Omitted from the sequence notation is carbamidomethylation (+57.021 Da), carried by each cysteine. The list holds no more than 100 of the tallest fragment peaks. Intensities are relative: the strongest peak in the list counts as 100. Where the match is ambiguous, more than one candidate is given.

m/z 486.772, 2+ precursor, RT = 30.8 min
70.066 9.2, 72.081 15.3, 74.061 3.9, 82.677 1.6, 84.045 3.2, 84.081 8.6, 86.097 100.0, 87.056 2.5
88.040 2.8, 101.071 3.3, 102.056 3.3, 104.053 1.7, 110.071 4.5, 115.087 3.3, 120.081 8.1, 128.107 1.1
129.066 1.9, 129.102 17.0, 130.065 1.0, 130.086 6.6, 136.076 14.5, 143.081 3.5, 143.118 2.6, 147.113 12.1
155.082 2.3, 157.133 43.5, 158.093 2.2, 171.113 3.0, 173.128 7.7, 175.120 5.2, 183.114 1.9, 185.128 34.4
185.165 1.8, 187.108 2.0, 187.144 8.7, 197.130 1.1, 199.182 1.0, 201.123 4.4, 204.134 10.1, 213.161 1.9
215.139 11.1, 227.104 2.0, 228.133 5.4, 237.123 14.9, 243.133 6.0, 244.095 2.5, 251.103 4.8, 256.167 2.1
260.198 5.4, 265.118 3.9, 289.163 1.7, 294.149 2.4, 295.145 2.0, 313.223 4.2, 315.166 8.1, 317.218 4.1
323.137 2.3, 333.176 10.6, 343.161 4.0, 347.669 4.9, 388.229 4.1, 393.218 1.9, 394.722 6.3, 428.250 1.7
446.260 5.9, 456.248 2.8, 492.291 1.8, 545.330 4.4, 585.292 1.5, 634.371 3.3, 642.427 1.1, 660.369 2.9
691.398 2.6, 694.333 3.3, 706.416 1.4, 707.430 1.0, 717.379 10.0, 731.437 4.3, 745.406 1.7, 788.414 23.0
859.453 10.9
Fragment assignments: {"147.113": "y1 +K", "204.134": "y2 +G", "333.176": "y3 +E", "446.260": "y4 +I", "545.330": "y5 +V", "717.379": "y7 +GD", "788.414": "y8 +A", "859.453": "y9 +A", "185.128": "b2 +LA", "256.167": "b3 +A", "129.102": "y1-H2O", "130.086": "y1-NH3", "187.108": "y2-NH3", "315.166": "y3-H2O", "428.250": "y4-H2O", "157.133": "a2", "101.071": "internal-AG-CO", "115.087": "internal-AA-CO", "129.066": "internal-AG", "143.081": "internal-AA", "185.165": "internal-VI-CO", "213.161": "internal-VI", "215.139": "internal-IE-CO", "243.133": "internal-IE", "244.095": "internal-AGD", "343.161": "internal-AGDV", "72.081": "imm V", "84.045": "imm E-H2O", "84.081": "imm K-NH3", "86.097": "imm L/I", "88.040": "imm D", "102.056": "imm E"}
Matches:
1. LAAGDVIEGK [99%]
Formula: C42H73N11O15; Bond coverage: 8 of 9; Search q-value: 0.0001; Observed mass: 971.529 Da; Stretches of unproven order: G4-D5

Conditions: Proteolysis: trypsin.